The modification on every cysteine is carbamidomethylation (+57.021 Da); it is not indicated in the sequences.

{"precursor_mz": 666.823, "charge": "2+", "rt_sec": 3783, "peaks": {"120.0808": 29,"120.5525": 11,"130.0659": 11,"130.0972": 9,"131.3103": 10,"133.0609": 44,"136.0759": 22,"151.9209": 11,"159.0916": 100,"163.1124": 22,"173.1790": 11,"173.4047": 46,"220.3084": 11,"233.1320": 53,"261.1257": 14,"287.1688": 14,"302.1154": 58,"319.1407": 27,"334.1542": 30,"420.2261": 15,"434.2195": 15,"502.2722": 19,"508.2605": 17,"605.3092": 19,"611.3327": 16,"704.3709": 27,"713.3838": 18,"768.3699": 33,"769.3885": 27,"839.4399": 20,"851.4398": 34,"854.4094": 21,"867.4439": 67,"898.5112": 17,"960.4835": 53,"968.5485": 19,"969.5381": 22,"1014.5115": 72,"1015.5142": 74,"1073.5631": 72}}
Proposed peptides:
1. YPQLHEVFWN (99%)
Mods: none; Formula: C65H85N15O16; Calculated monoisotopic mass: 1331.6299 Da; Intensity explained: 58%; Bonds covered: 6 of 9; Taxon: Ferrimicrobium acidiphilum; Neutral mass: 1331.631 Da; Cleavage: one end was not made by the enzyme
Annotated peaks: 120.0808: immonium F, 133.0609: y1, 136.0759: immonium Y, 159.0916: immonium W, 233.1320: a2, 261.1257: b2, 302.1154: y2-NH3, 319.1407: y2, 334.1542: internal-FW, 434.2195: b7 2+, 502.2722: b4, 605.3092: internal-PQLHE, 768.3699: b6, 839.4399: a7, 867.4439: b7, 1014.5115: b8, 1015.5142: b8 M+1

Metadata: The sample was prepared from Ferrimicrobium acidiphilum DSM 19497. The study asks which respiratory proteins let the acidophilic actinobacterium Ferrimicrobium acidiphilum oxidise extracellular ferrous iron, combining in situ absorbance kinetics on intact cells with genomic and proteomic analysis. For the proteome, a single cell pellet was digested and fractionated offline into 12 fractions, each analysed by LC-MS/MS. Conditions of this sample: strain: DSM 19497; material: cells. Protease for the digest: trypsin. Precursors were fragmented using HCD; instrument: Orbitrap Fusion.